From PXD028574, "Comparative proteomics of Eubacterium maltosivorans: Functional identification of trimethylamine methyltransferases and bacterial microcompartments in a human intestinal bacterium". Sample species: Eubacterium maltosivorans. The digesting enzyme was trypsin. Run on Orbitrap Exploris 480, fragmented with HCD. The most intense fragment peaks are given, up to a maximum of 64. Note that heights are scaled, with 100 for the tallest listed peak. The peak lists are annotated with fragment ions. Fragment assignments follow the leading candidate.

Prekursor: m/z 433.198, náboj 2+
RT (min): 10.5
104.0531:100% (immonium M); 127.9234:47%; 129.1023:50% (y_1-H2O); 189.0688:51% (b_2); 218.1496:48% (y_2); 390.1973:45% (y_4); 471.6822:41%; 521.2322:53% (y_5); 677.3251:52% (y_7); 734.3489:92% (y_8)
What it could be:
#1 MGGVMGDAK (confidence 99%)
Protein match: Trimethylamine methyltransferase (CPZ25_014370, A0A4P9CC87); Position in protein: 316-324; Observed mass: 864.381 Da